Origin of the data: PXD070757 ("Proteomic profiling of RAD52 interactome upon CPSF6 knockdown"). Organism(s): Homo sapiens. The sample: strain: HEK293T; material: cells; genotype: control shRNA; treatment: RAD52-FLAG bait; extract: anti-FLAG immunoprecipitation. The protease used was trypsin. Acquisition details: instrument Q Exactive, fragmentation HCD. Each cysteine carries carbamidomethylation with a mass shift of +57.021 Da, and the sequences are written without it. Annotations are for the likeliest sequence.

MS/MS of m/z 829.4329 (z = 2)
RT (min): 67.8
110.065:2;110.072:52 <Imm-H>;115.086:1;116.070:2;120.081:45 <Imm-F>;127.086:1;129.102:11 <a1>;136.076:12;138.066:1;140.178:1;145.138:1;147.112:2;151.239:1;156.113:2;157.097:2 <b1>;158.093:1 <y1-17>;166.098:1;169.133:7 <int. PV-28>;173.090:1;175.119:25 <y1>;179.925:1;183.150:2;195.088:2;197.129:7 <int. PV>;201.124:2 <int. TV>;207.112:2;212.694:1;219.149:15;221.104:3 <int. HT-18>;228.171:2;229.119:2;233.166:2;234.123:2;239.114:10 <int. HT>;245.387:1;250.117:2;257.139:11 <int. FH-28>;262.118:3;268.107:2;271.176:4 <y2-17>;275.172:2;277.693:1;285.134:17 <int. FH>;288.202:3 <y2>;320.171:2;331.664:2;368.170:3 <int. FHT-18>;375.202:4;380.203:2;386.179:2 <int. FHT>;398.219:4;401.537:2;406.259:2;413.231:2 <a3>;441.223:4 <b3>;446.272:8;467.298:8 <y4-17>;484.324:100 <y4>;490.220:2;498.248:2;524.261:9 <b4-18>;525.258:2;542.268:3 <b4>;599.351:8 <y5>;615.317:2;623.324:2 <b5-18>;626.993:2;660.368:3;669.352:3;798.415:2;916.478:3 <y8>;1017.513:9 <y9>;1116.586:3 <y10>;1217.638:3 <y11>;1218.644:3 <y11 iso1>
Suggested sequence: [+43.0058]-IFHTVTTTDDPVIR
Estimated probability: 0.85
Modifications: carbamylation on the N-terminus; Chemical formula: C73H116N20O24; Precursor mass error: +2.5 ppm; Source protein: Eukaryotic translation initiation factor 3 subunit D (EIF3D, O15371); Residues: 223-236; Protein's organism: Homo sapiens; Residues the ladder does not order: F2-H3, T7-D9, P11-V12